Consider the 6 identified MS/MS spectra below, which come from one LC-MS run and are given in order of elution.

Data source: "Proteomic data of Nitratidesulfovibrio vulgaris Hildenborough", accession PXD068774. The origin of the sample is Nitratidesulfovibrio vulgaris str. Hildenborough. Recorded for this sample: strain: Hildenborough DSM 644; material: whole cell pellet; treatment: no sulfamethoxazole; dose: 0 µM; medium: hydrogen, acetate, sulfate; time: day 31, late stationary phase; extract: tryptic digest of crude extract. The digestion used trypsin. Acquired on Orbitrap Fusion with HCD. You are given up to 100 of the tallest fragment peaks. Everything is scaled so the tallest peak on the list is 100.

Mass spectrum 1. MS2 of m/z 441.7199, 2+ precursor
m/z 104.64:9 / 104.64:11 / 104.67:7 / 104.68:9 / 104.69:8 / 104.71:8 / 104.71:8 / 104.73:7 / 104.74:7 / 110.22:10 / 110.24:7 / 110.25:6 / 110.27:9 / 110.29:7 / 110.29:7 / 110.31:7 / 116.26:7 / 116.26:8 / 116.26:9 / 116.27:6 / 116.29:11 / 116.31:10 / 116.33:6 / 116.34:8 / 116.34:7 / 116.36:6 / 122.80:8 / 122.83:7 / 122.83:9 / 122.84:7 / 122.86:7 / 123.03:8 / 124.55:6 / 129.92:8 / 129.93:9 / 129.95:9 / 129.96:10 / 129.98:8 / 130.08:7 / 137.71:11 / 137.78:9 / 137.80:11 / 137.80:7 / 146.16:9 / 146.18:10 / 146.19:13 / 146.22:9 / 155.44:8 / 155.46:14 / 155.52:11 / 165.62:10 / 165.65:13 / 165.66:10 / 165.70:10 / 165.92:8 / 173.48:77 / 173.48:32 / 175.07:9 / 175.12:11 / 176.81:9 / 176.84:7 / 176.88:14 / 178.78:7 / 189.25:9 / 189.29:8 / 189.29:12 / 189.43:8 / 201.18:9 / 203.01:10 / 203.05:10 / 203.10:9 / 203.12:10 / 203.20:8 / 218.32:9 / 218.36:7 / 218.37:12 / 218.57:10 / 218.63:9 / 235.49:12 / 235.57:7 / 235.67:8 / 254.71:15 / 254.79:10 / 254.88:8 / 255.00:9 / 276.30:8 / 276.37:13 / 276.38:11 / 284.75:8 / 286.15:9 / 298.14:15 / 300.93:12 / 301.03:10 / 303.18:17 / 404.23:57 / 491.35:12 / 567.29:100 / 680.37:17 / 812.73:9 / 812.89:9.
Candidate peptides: {"DSLYTAGR": 0.99}
Calculated mass: 881.4243 Da
Bonds covered: 5 of 7
Neutral mass: 881.425 Da
Fragment matches: a2 at 175.07, y1 at 175.12, y3-NH3 at 286.15, b3-H2O at 298.14, y3 at 303.18, y4 at 404.23, y5 at 567.29, y6 at 680.37

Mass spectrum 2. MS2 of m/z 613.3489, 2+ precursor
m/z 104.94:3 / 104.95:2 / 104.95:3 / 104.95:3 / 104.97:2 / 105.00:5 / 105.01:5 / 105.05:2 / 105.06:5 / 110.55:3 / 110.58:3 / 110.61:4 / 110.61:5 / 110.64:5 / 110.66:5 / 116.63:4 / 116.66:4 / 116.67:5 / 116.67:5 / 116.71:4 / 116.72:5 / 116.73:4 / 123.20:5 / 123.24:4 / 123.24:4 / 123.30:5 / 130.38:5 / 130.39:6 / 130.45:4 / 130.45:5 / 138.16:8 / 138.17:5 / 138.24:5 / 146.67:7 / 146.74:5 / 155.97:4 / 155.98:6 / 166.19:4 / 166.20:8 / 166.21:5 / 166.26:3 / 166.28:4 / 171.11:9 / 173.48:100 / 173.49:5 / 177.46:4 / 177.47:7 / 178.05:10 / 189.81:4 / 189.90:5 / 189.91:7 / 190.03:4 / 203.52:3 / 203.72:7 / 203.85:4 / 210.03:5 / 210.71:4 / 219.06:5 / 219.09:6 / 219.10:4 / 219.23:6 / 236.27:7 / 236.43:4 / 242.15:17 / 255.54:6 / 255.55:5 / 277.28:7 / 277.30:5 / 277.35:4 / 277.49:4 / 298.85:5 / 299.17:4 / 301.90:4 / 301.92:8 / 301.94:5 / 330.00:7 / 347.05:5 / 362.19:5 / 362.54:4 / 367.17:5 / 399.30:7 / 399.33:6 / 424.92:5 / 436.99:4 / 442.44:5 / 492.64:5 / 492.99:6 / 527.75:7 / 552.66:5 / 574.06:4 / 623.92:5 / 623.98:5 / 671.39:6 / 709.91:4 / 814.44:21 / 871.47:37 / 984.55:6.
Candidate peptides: {"VAAIGPATADALR": 0.90}
Calculated mass: 1224.6826 Da
Bonds covered: 4 of 12
Neutral mass: 1224.683 Da
Fragment matches: b2 at 171.11, b3 at 242.15, y8 at 814.44, y9 at 871.47, y10 at 984.55

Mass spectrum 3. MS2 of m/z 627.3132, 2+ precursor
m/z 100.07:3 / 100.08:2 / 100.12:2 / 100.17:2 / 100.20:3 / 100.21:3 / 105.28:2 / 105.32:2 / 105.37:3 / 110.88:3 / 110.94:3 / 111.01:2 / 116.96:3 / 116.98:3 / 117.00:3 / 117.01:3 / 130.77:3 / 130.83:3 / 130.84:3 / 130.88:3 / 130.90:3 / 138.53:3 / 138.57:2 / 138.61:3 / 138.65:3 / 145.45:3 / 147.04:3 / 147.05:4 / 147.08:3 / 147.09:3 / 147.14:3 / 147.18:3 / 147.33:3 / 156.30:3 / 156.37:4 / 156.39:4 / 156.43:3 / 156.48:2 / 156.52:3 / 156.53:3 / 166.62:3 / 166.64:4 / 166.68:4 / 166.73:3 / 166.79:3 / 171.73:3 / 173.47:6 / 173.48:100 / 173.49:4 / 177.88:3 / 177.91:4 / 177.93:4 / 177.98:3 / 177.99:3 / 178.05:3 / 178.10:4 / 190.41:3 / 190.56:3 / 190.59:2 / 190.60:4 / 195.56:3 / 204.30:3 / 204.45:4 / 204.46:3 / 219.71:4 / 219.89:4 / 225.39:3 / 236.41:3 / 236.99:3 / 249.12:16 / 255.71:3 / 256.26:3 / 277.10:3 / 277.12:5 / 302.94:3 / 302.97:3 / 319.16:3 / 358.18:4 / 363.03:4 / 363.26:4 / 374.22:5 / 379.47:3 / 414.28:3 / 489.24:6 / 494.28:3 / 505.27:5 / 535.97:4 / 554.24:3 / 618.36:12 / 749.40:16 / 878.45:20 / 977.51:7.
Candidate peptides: {"EFVEMITTQR": 0.99}
Calculated mass: 1252.6122 Da
Bonds covered: 5 of 9
Neutral mass: 1252.612 Da
Fragment matches: a2 at 249.12, b2 at 277.12, b3-H2O at 358.18, y4 at 505.27, y5 at 618.36, y6 at 749.40, y7 at 878.45, y8 at 977.51

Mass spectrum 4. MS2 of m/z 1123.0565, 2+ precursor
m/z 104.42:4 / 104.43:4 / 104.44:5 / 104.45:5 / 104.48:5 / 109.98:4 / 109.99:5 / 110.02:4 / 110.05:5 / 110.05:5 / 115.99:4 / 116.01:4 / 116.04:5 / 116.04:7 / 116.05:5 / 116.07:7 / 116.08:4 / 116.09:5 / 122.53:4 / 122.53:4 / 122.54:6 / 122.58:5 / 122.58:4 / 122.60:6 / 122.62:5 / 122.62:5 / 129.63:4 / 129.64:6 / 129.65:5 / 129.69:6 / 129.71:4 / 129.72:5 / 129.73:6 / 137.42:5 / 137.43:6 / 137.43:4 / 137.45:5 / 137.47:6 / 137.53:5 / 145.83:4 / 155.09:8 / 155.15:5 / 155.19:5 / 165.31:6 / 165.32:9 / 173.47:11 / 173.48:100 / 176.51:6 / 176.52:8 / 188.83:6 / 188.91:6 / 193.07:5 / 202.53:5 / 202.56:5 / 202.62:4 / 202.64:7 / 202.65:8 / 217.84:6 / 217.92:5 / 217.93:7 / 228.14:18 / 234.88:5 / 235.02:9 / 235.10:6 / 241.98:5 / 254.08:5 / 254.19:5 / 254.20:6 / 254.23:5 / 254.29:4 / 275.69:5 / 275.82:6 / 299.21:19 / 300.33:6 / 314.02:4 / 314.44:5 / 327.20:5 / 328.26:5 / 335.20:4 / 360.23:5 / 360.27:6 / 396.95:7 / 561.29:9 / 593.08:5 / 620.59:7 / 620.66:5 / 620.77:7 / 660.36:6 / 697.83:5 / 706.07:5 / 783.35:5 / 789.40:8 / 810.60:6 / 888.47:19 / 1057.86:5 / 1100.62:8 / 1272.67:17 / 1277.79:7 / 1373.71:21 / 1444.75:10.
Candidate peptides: {"VAGVEEDTATGDVIVEVEDAVK": 0.90}
Calculated mass: 2244.1009 Da
Bonds covered: 10 of 21
Neutral mass: 2244.098 Da
Fragment matches: b3 at 228.14, y3-H2O at 299.21, b4 at 327.20, y5 at 561.29, y6 at 660.36, b8-H2O at 783.35, y7 at 789.40, y8 at 888.47, y10 at 1100.62, y12 at 1272.67, y13 at 1373.71, y14 at 1444.75

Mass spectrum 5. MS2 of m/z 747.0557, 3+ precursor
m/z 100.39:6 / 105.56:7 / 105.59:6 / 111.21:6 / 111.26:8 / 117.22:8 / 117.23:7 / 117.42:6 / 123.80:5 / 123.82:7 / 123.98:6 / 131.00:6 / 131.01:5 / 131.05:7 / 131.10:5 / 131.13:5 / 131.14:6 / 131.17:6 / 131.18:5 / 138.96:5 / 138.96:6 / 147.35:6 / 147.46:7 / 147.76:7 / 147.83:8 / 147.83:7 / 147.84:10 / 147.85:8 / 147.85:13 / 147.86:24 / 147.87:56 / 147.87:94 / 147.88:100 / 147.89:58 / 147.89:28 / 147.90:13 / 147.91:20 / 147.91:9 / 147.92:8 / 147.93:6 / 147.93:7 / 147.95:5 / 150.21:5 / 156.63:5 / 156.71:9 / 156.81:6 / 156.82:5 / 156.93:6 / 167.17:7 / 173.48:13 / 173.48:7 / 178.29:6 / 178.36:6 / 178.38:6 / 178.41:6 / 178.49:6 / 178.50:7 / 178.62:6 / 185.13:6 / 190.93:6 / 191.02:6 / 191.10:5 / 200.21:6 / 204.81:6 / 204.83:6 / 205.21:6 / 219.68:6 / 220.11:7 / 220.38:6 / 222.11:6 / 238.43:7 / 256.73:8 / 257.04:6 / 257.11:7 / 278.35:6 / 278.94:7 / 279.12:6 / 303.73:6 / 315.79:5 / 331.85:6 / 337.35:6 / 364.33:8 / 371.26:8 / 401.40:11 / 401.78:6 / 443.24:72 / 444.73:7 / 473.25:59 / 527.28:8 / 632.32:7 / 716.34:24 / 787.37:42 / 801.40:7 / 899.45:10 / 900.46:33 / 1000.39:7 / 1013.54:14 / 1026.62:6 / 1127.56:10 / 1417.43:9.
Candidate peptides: {"VADQISDAVLDVLLAQDPNSR": 0.90}
Calculated mass: 2238.1492 Da
Bonds covered: 8 of 20
Neutral mass: 2238.145 Da
Fragment matches: y4 at 473.25, b5 at 527.28, y6 at 716.34, y7 at 787.37, b9 at 899.45, y8 at 900.46, y9 at 1013.54, b11 at 1127.56

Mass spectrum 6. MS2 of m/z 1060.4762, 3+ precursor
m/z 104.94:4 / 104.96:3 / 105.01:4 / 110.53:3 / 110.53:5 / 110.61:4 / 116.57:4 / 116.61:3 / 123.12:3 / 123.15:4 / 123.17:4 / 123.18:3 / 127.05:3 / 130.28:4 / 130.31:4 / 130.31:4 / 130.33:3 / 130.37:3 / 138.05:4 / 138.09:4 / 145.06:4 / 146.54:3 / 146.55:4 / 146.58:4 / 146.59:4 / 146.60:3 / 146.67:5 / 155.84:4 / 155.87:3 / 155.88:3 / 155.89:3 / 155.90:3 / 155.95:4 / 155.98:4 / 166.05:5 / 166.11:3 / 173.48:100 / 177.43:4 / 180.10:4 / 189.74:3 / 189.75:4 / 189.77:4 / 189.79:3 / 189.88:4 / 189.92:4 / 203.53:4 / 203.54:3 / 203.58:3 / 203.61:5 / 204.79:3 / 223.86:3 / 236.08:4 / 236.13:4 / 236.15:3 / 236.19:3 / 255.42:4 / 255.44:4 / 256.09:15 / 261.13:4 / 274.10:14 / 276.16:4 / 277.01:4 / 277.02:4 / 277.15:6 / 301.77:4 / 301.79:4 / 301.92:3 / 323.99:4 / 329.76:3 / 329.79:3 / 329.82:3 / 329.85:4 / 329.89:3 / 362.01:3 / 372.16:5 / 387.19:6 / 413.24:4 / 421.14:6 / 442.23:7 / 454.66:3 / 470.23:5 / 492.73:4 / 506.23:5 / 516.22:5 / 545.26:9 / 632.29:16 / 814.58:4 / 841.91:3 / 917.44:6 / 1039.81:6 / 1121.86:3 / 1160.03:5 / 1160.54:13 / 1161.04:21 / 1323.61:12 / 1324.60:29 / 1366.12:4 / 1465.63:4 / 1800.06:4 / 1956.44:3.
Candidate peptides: {"GSEIM[Oxidation]PTEPYLLGSHSGC[Carbamidomethyl]C[Carbamidomethyl]GIWVSGPDEK": 0.90}
Calculated mass: 3178.4046 Da
Bonds covered: 9 of 28
Neutral mass: 3178.407 Da
Fragment matches: b2-H2O at 127.05, b2 at 145.06, b3-H2O at 256.09, b3 at 274.10, y2 at 276.16, b4 at 387.19, y4-H2O at 470.23, b5-H2O at 516.22, y5 at 545.26, y6 at 632.29, y8 at 917.44, y21(2+) at 1160.03, y21(2+)+i at 1160.54, y21(2+)+2i at 1161.04, y24(2+) at 1323.61